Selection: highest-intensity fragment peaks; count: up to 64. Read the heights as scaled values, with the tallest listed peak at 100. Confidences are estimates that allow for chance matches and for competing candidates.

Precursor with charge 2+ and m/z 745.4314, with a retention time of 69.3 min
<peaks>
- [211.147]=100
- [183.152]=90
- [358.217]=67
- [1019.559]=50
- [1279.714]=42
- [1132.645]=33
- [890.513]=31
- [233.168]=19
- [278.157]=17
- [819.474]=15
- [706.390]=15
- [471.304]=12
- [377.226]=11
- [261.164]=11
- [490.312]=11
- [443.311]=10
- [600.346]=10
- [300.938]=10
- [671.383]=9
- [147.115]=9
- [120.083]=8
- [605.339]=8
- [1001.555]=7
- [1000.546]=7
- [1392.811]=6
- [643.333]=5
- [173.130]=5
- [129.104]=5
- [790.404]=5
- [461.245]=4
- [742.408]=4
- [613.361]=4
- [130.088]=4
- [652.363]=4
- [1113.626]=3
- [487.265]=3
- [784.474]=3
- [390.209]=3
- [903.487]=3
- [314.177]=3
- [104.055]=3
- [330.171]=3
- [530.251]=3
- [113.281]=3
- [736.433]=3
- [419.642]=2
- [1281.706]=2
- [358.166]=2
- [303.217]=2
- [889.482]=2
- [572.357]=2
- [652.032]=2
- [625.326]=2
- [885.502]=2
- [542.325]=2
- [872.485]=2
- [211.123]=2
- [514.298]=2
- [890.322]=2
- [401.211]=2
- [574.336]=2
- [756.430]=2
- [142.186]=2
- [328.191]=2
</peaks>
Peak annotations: y1 = 147.115 | y2 = 278.157 | y3 = 377.226 | y4 = 490.312 | y5 = 605.339 | y6 = 706.390 | y7 = 819.474 | y8 = 890.513 | y9 = 1019.559 | y10 = 1132.645 | y11 = 1279.714 | y12 = 1392.811 | b2 = 211.147 | b3 = 358.217 | b4 = 471.304 | b5 = 600.346 | b6 = 671.383 | b7 = 784.474 | b9 = 1000.546 | b10 = 1113.626 | y1-H2O = 129.104 | y1-NH3 = 130.088 | y9-H2O = 1001.555 | a2 = 183.152 | a4 = 443.311 | LF-CO internal = 233.168 | LF internal = 261.164 | IEA internal = 314.177 | DIV internal = 328.191 | LTD internal = 330.171 | FIE internal = 390.209 | ALTD internal = 401.211 | FIEA internal = 461.245 | imm M = 104.055 | imm F = 120.083
Top hit: PLFIEALTDIVMK
ID confidence: very high
Mods: none
Theoretical neutral mass: 1488.8262 Da
Precursor error: +14.8 ppm
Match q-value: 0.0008
Observed mass: 1488.848 Da
Cleavage: one end was not made by the enzyme
Residues whose order the peaks leave open: none

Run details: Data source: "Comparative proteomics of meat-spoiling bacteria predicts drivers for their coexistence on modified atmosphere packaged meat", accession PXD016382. Conditions of this sample: material: bacterial cells; medium: meat simulation medium; time: exponential growth phase. Cleaved with trypsin. Instrument used: Q Exactive HF-X. Fragmentation used: HCD.